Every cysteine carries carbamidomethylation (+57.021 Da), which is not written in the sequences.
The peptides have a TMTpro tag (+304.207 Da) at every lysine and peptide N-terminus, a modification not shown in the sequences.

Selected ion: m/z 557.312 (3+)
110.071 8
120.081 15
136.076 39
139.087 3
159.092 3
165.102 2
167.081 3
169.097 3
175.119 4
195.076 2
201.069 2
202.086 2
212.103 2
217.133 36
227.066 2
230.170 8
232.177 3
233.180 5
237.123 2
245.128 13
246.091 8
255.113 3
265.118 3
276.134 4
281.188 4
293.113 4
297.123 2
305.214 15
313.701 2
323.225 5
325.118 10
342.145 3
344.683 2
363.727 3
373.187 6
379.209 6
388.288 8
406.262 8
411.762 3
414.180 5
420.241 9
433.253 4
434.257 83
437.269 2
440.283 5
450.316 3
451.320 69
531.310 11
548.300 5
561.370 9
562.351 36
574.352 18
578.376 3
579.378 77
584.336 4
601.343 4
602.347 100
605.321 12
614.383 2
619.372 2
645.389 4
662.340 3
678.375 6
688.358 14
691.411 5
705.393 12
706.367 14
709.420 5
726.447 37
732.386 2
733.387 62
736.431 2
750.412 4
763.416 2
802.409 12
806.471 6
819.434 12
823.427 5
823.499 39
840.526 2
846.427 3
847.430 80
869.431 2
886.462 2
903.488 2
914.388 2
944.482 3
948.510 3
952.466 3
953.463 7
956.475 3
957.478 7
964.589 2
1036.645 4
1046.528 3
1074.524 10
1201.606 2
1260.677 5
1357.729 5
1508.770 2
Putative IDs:
  EPAMNPFQK	99%
Modifications: only the fixed ones
Calculated mass: 1668.9155 Da
Intensity explained: 71%
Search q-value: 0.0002
Species: Rattus norvegicus
Neutral mass: 1668.914 Da
Stretches of unproven order: none
Interpreted peaks:
- b3+, 602.347
- b1+, 434.257
- b5+, 847.430
- y2+, 579.378
- y1+, 451.320
- b4+, 733.387
- y4+, 823.499
- y3+, 726.447
- y2-NH3+, 562.351
- int PF-CO, 217.133
- a3+, 574.352
- Imm-F, 120.081
- tag ion, 305.214
- int PF, 245.128
- a4+, 705.393
- a5+, 819.434
- b2+, 531.310
- b7-NH3+, 1074.524
- y2-H2O+, 561.370
- int MN, 246.091
- a1+, 406.262
- y4-NH3+, 806.471
- int PFQ, 373.187
- y3-NH3+, 709.420
- int PAMN, 414.180
- int FQ, 276.134
- b3-H2O+, 584.336
- int PA, 169.097
- y3++, 363.727
- b6+, 944.482
- int NP, 212.103
- b8-H2O+, 1201.606

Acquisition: Sample species: Rattus norvegicus. Sample conditions: material: hippocampus; time: aged (70 weeks old at start); tmt mix: ethanol gavage and water gavage rats; fraction: 8. Proteins were proteolysed with trypsin. The mass spectrometer was Q Exactive HF.